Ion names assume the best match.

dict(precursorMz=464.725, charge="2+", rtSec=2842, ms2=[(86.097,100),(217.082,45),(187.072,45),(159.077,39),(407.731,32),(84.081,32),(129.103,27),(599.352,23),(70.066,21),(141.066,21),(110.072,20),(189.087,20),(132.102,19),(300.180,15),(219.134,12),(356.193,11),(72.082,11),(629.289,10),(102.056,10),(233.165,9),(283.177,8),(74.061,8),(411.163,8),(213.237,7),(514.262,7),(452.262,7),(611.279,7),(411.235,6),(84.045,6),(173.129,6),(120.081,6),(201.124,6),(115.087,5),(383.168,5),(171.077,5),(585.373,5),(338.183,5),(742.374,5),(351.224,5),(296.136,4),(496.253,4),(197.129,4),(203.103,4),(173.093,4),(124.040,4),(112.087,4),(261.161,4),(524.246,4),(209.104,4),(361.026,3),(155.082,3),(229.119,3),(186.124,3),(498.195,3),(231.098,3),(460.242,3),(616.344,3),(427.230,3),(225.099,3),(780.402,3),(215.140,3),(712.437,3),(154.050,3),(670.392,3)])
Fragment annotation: 132.102 is y1+ +L | 219.134 is y2+ +S | 356.193 is y3+ +H | 427.230 is y4+ +A | 514.262 is y5+ +S | 629.289 is y6+ +D | 742.374 is y7+ +L | 187.072 is b2+ +GE | 201.124 is y2-H2O+ | 338.183 is y3-H2O+ | 496.253 is y5-H2O+ | 611.279 is y6-H2O+ | 159.077 is a2+ | 209.104 is internal AH | 225.099 is internal HS | 229.119 is internal LD | 296.136 is internal SAH | 383.168 is internal SAHS | 411.163 is internal DSAH | 84.045 is immonium E-H2O | 86.097 is immonium L/I | 102.056 is immonium E | 110.072 is immonium H
First choice: GELDSAHSL [almost certain]
Calculated monoisotopic mass: 927.4298 Da
From protein: Formin-2 (FMN2, Q9NZ56)
Location: 106-114
Taxon: Homo sapiens
Observed mass: 927.435 Da

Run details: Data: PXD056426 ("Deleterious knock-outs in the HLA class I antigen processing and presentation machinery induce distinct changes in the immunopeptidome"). The biological source of the sample is Homo sapiens. The study examines how knocking out single genes of the HLA class I antigen processing and presentation machinery (B2M, TAP1, TAP2, TAPBP, IRF2, PDIA3, ERAP1, GANAB, SPPL3, CANX, CALR) in isogenic HAP1 cells changes the presented immunopeptidome compared with wild type cells. Three biological replicates per clone were immunoprecipitated for HLA-I peptides and measured by DDA and DIA, alongside shotgun proteomics. Data were acquired on peptides that had not been treated with a protease. These are HCD spectra acquired on Q Exactive HF.